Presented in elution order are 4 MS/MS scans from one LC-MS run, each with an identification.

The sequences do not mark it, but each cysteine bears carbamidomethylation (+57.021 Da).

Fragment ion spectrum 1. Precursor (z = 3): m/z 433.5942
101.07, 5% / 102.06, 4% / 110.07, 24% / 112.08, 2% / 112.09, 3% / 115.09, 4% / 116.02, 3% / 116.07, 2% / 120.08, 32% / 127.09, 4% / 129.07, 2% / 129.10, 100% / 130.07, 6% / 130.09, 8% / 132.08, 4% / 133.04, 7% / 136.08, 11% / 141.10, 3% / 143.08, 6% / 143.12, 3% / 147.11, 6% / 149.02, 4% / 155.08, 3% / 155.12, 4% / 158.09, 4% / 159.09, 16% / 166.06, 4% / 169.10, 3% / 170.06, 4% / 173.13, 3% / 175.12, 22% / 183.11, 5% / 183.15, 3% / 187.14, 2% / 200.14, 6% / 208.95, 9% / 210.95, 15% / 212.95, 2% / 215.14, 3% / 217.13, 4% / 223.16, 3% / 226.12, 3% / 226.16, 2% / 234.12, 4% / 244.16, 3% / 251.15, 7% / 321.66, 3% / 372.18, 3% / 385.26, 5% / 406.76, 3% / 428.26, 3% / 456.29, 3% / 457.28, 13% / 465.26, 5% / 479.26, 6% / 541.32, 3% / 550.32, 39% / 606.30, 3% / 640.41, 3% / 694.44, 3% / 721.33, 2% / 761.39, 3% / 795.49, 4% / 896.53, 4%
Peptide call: AKWTTAVRPLR (99%)
Peaks accounted for:
101.07, 5% "n/a" / 102.06, 4% "n/a" / 110.07, 24% "n/a" / 112.08, 2% "n/a" / 112.09, 3% "imm. R-NH3" / 115.09, 4% "n/a" / 116.02, 3% "n/a" / 116.07, 2% "n/a" / 120.08, 32% "n/a" / 127.09, 4% "n/a" / 129.07, 2% "n/a" / 129.10, 100% "n/a" / 130.07, 6% "n/a" / 130.09, 8% "n/a" / 132.08, 4% "n/a" / 133.04, 7% "n/a" / 136.08, 11% "n/a" / 141.10, 3% "n/a" / 143.08, 6% "n/a" / 143.12, 3% "n/a" / 147.11, 6% "n/a" / 149.02, 4% "n/a" / 155.08, 3% "n/a" / 155.12, 4% "n/a" / 158.09, 4% "y1-NH3" / 159.09, 16% "imm. W" / 166.06, 4% "n/a" / 169.10, 3% "n/a" / 170.06, 4% "n/a" / 173.13, 3% "n/a" / 175.12, 22% "y1" / 183.11, 5% "b2-NH3" / 183.15, 3% "n/a" / 187.14, 2% "n/a" / 200.14, 6% "b2" / 208.95, 9% "n/a" / 210.95, 15% "n/a" / 212.95, 2% "n/a" / 215.14, 3% "n/a" / 217.13, 4% "n/a" / 223.16, 3% "n/a" / 226.12, 3% "n/a" / 226.16, 2% "n/a" / 234.12, 4% "n/a" / 244.16, 3% "n/a" / 251.15, 7% "n/a" / 321.66, 3% "n/a" / 372.18, 3% "n/a" / 385.26, 5% "y3" / 406.76, 3% "y7(2+)" / 428.26, 3% "internal TAVR" / 456.29, 3% "n/a" / 457.28, 13% "y8(2+)" / 465.26, 5% "n/a" / 479.26, 6% "n/a" / 541.32, 3% "y9-H2O(2+)" / 550.32, 39% "y9(2+)" / 606.30, 3% "n/a" / 640.41, 3% "n/a" / 694.44, 3% "y6-NH3" / 721.33, 2% "n/a" / 761.39, 3% "n/a" / 795.49, 4% "y7-NH3" / 896.53, 4% "y8-NH3"

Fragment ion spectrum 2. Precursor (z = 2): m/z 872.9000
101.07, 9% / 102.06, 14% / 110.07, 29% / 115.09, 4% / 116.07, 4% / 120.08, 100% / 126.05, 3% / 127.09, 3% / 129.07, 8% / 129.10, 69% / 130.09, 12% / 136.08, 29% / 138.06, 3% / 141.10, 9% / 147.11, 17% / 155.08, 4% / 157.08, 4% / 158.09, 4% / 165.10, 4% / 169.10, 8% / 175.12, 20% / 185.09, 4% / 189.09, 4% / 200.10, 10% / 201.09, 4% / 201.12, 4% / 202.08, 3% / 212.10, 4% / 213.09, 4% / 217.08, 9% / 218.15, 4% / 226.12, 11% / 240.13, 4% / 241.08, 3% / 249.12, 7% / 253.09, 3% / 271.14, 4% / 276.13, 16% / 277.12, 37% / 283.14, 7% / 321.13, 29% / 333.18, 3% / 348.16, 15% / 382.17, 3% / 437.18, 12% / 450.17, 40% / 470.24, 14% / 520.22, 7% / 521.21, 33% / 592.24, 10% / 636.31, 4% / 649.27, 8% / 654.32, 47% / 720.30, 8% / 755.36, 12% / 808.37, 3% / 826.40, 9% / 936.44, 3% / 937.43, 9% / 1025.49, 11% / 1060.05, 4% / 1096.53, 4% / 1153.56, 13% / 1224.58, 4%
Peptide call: [Carbamyl]-MFQAAGAAQATPSHDAK (90%)
Peaks accounted for:
101.07, 9% "imm. Q" / 102.06, 14% "n/a" / 110.07, 29% "imm. H" / 115.09, 4% "n/a" / 116.07, 4% "n/a" / 120.08, 100% "imm. F" / 126.05, 3% "n/a" / 127.09, 3% "n/a" / 129.07, 8% "internal AG" / 129.10, 69% "y1-H2O" / 130.09, 12% "y1-NH3" / 136.08, 29% "n/a" / 138.06, 3% "n/a" / 141.10, 9% "n/a" / 147.11, 17% "y1" / 155.08, 4% "n/a" / 157.08, 4% "n/a" / 158.09, 4% "n/a" / 165.10, 4% "n/a" / 169.10, 8% "n/a" / 175.12, 20% "n/a" / 185.09, 4% "internal PS" / 189.09, 4% "n/a" / 200.10, 10% "internal QA" / 201.09, 4% "n/a" / 201.12, 4% "y2-NH3" / 202.08, 3% "n/a" / 212.10, 4% "n/a" / 213.09, 4% "n/a" / 217.08, 9% "n/a" / 218.15, 4% "y2" / 226.12, 11% "n/a" / 240.13, 4% "n/a" / 241.08, 3% "n/a" / 249.12, 7% "n/a" / 253.09, 3% "internal HD" / 271.14, 4% "internal QAA" / 276.13, 16% "internal FQ" / 277.12, 37% "n/a" / 283.14, 7% "n/a" / 321.13, 29% "n/a" / 333.18, 3% "y3" / 348.16, 15% "n/a" / 382.17, 3% "n/a" / 437.18, 12% "n/a" / 450.17, 40% "b3" / 470.24, 14% "y4" / 520.22, 7% "n/a" / 521.21, 33% "b4" / 592.24, 10% "b5" / 636.31, 4% "y6-H2O" / 649.27, 8% "b6" / 654.32, 47% "y6" / 720.30, 8% "b7" / 755.36, 12% "y7" / 808.37, 3% "n/a" / 826.40, 9% "y8" / 936.44, 3% "y9-H2O" / 937.43, 9% "y9-NH3" / 1025.49, 11% "y10" / 1060.05, 4% "n/a" / 1096.53, 4% "y11" / 1153.56, 13% "y12" / 1224.58, 4% "y13"

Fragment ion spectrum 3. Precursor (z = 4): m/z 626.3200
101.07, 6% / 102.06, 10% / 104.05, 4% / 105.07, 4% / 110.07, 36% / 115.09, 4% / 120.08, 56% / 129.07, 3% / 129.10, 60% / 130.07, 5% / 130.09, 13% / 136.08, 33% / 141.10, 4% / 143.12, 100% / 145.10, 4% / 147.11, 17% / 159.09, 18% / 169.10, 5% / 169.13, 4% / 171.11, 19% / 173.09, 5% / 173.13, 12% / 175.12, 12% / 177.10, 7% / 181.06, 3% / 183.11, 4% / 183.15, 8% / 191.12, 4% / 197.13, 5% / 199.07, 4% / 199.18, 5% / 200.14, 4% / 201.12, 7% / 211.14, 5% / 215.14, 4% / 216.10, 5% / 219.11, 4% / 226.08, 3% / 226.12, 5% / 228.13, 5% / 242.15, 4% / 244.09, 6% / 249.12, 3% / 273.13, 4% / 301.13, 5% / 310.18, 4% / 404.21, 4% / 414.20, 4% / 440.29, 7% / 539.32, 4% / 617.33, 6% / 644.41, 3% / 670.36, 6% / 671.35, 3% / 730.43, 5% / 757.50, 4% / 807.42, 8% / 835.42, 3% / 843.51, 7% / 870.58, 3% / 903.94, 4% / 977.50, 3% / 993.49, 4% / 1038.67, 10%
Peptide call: GIGIENIHYLNDGLWHMKTYK (90%)
Peaks accounted for:
101.07, 6% "n/a" / 102.06, 10% "imm. E" / 104.05, 4% "imm. M" / 105.07, 4% "n/a" / 110.07, 36% "imm. H" / 115.09, 4% "n/a" / 120.08, 56% "n/a" / 129.07, 3% "n/a" / 129.10, 60% "y1-H2O" / 130.07, 5% "n/a" / 130.09, 13% "y1-NH3" / 136.08, 33% "imm. Y" / 141.10, 4% "n/a" / 143.12, 100% "a2" / 145.10, 4% "n/a" / 147.11, 17% "y1" / 159.09, 18% "imm. W" / 169.10, 5% "n/a" / 169.13, 4% "n/a" / 171.11, 19% "b2" / 173.09, 5% "n/a" / 173.13, 12% "n/a" / 175.12, 12% "n/a" / 177.10, 7% "n/a" / 181.06, 3% "n/a" / 183.11, 4% "n/a" / 183.15, 8% "n/a" / 191.12, 4% "n/a" / 197.13, 5% "n/a" / 199.07, 4% "n/a" / 199.18, 5% "n/a" / 200.14, 4% "a3" / 201.12, 7% "n/a" / 211.14, 5% "n/a" / 215.14, 4% "n/a" / 216.10, 5% "internal EN-CO" / 219.11, 4% "n/a" / 226.08, 3% "internal EN-H2O" / 226.12, 5% "n/a" / 228.13, 5% "b3" / 242.15, 4% "n/a" / 244.09, 6% "internal EN" / 249.12, 3% "n/a" / 273.13, 4% "internal HY-CO" / 301.13, 5% "internal HY" / 310.18, 4% "y2" / 404.21, 4% "y6(2+)" / 414.20, 4% "internal GIEN" / 440.29, 7% "n/a" / 539.32, 4% "y4" / 617.33, 6% "n/a" / 644.41, 3% "n/a" / 670.36, 6% "y5" / 671.35, 3% "n/a" / 730.43, 5% "n/a" / 757.50, 4% "n/a" / 807.42, 8% "y6" / 835.42, 3% "n/a" / 843.51, 7% "n/a" / 870.58, 3% "n/a" / 903.94, 4% "n/a" / 977.50, 3% "n/a" / 993.49, 4% "n/a" / 1038.67, 10% "n/a"

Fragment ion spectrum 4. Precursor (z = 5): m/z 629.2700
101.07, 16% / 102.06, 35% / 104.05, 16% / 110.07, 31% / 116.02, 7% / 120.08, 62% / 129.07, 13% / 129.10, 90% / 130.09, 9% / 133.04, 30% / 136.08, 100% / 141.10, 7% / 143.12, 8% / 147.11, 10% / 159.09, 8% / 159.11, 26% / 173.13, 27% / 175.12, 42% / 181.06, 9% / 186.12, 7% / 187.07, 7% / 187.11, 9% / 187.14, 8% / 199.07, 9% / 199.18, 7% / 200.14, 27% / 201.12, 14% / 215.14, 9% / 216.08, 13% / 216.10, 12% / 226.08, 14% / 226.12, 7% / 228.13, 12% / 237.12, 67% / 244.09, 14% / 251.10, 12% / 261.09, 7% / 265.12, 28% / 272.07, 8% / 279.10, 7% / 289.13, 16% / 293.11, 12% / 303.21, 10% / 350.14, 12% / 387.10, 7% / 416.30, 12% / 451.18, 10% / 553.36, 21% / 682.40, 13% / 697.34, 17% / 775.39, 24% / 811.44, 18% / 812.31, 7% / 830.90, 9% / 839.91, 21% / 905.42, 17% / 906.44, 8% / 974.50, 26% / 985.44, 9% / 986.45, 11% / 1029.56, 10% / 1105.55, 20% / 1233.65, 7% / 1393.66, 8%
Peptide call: TYADYESVN[Deamidated]ECMEGVCKMYEEHLKR (90%); alternatively TYADYESVNECMEGVCKMYEEHLKR at M+1 (5%)
Peaks accounted for (best match):
101.07, 16% "n/a" / 102.06, 35% "imm. E" / 104.05, 16% "imm. M" / 110.07, 31% "imm. H" / 116.02, 7% "n/a" / 120.08, 62% "n/a" / 129.07, 13% "n/a" / 129.10, 90% "n/a" / 130.09, 9% "n/a" / 133.04, 30% "imm. C(cam)" / 136.08, 100% "imm. Y" / 141.10, 7% "n/a" / 143.12, 8% "n/a" / 147.11, 10% "n/a" / 159.09, 8% "n/a" / 159.11, 26% "internal SV-CO" / 173.13, 27% "n/a" / 175.12, 42% "y1" / 181.06, 9% "n/a" / 186.12, 7% "n/a" / 187.07, 7% "internal AD" / 187.11, 9% "internal SV" / 187.14, 8% "n/a" / 199.07, 9% "n/a" / 199.18, 7% "n/a" / 200.14, 27% "y3-NH3(2+)" / 201.12, 14% "n/a" / 215.14, 9% "n/a" / 216.08, 13% "n/a" / 216.10, 12% "n/a" / 226.08, 14% "n/a" / 226.12, 7% "n/a" / 228.13, 12% "y5(3+)" / 237.12, 67% "a2" / 244.09, 14% "n/a" / 251.10, 12% "internal DY-CO" / 261.09, 7% "internal ME" / 265.12, 28% "b2" / 272.07, 8% "n/a" / 279.10, 7% "internal DY" / 289.13, 16% "internal CK" / 293.11, 12% "internal YE" / 303.21, 10% "y2" / 350.14, 12% "internal YAD" / 387.10, 7% "n/a" / 416.30, 12% "y3" / 451.18, 10% "b4" / 553.36, 21% "y4" / 682.40, 13% "y5" / 697.34, 17% "y10(2+)" / 775.39, 24% "y12(2+)" / 811.44, 18% "y6" / 812.31, 7% "b7-H2O" / 830.90, 9% "y13-H2O(2+)" / 839.91, 21% "y13(2+)" / 905.42, 17% "y14(2+)" / 906.44, 8% "n/a" / 974.50, 26% "y7" / 985.44, 9% "y15(2+)" / 986.45, 11% "n/a" / 1029.56, 10% "n/a" / 1105.55, 20% "y8" / 1233.65, 7% "y9" / 1393.66, 8% "y10"

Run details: Sample organism: Homo sapiens. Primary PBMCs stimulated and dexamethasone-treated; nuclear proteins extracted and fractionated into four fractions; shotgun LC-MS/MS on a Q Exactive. The sample: material: peripheral blood mononuclear cells; treatment: inflammatory stimulation plus dexamethasone; extract: nuclear proteins; method: Q Exactive LC-MS/MS. Digested with trypsin. The data were collected using HCD fragmentation.